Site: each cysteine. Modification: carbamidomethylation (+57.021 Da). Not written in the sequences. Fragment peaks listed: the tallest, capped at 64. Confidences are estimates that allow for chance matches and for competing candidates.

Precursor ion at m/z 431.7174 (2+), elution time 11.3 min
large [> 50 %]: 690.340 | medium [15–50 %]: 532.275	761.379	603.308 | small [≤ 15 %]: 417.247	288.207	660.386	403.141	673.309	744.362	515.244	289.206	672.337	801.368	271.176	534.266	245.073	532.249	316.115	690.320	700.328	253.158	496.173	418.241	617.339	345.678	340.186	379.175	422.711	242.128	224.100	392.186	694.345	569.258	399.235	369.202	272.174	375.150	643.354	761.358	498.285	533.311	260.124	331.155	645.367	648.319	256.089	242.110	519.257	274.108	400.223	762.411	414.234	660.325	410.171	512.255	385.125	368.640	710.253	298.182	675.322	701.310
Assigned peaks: 288.21 = y_2, 417.25 = y_3, 532.28 = y_4, 603.31 = y_5, 690.34 = y_6, 345.68 = y_6^2, 761.38 = y_7, 260.12 = b_3, 331.16 = b_4, 271.18 = y_2-NH3, 399.24 = y_3-H2O, 400.22 = y_3-NH3, 515.24 = y_4-NH3, 672.34 = y_6-H2O, 673.31 = y_6-NH3, 744.36 = y_7-NH3, 242.11 = b_3-H2O, 422.71 = prec-H2O^2, 316.12 = int ADE
First choice: TASADEIR (confident, 99%)
PTMs: none; Monoisotopic mass: 861.4192 Da; Precursor mass error: +1.2 ppm; Matched intensity: 74%; Organism: Caulobacter vibrioides

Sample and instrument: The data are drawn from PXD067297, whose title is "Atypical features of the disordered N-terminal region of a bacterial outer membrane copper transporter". Organism(s): Caulobacter vibrioides NA1000. Conditions of this sample: strain: NA1000; medium: PYE. Cleavage enzyme: trypsin. The instrument in this experiment was timsTOF Pro.